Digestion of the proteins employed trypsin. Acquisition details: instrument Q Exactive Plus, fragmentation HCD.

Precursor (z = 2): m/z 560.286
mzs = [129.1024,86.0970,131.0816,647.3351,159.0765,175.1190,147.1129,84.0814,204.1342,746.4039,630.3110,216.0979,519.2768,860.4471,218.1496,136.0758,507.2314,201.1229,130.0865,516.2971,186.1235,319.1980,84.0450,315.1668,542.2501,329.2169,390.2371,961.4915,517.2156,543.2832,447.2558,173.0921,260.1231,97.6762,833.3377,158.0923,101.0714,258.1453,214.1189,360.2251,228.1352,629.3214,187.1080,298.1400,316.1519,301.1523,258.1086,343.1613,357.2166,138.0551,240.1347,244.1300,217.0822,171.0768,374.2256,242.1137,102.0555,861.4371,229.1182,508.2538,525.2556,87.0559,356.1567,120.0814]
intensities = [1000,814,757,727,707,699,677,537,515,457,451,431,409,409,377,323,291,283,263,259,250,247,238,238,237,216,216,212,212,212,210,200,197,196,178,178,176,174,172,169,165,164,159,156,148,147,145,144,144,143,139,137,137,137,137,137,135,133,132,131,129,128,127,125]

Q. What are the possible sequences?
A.
#1 SATNVQEATAK - confident, 99%

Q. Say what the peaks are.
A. 129.1024 = y1-18, 131.0816 = a2, 647.3351 = y6, 159.0765 = b2, 147.1129 = y1, 84.0814 = Imm-K-17, 746.4039 = y7, 630.3110 = y6-17, 216.0979 = int(TN), 519.2768 = y5, 860.4471 = y8, 218.1496 = y2, 201.1229 = y2-17, 130.0865 = y1-17, 186.1235 = int(NV-28), 319.1980 = y3, 84.0450 = Imm-E-18, 315.1668 = y6-18^2+, 390.2371 = y4, 961.4915 = y9, 173.0921 = int(AT), 260.1231 = b3, 101.0714 = Imm-Q, 214.1189 = int(NV), 228.1352 = int(VQ), 629.3214 = y6-18, 258.1086 = int(QE), 244.1300 = int(ATA), 242.1137 = b3-18, 102.0555 = Imm-E, 508.2538 = y10-17^2+, 87.0559 = Imm-N, 356.1567 = b4-18

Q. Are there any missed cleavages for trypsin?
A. No site was missed.

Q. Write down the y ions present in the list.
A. y1, y2, y3, y4, y5, y6, y7, y8 and y9.

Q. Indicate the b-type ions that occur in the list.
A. b2 and b3.

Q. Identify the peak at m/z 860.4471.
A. The ion at m/z 860.4471 is y8, corresponding to the last 8 residues (NVQEATAK), charge 1+.